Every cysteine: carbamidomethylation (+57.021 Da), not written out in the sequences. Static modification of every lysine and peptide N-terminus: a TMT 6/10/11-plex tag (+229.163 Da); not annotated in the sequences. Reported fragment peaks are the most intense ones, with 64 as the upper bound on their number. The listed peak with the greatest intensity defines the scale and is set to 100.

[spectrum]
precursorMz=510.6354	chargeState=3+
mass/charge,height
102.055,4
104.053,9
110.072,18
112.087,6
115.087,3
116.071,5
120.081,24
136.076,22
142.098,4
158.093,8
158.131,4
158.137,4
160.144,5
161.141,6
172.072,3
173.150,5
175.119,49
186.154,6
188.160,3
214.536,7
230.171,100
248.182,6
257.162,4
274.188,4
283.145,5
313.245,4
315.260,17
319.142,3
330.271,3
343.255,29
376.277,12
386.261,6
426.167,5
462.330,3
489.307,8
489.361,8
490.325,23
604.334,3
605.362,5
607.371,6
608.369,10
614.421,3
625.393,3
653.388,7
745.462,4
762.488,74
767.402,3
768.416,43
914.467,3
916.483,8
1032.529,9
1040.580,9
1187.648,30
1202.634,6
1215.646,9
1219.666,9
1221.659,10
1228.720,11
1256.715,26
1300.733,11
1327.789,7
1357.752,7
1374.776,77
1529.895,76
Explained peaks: 175.119 is y1 | 274.188 is y2 | 762.488 is y4 | 1040.580 is y6 | 1187.648 is y7 | 343.255 is b1 | 490.325 is b2 | 653.388 is b3 | 768.416 is b4 | 1256.715 is b6 | 158.093 is y1-NH3 | 257.162 is y2-NH3 | 614.421 is y3-NH3 | 745.462 is y4-NH3 | 315.260 is a1 | 462.330 is a2 | 625.393 is a3 | 1228.720 is a6 | 1529.895 is precursor | 426.167 is internal FYD | 489.307 is internal MK | 604.334 is internal DMK | 767.402 is internal YDMK | 104.053 is immonium M | 112.087 is immonium R-NH3 | 120.081 is immonium F | 136.076 is immonium Y | 230.171 is whole tag
Peptide call: IFYDMKVR
Est. probability: 99%
Chemical formula: C66[13C]8H118N14[15N]2O16S
Calculated monoisotopic mass: 1528.8842 Da
Precursor error: +0.1 ppm
Share of listed intensity explained: 67%
Cleavages seen: 6 of 7
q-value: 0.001
Source protein: Destrin (DSTN, P60981)
Residues: 14-21
Measured neutral mass: 1528.884 Da

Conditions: Material from Homo sapiens was analysed. Experimental condition: strain: iPSC line with NKX2-1 GFP and SFTPC tdTomato reporters; material: iPSC-derived alveolar epithelial type 2 cells; genotype: doxycycline-inducible KRAS G12D in AAVS1; extract: whole proteome; tmt mix: doxycycline vs vehicle. The protease here was trypsin. The experiment used Q Exactive HF-X as its mass spectrometer. Processing: isotope clusters collapsed and converted to charge 1; other peaks left as measured.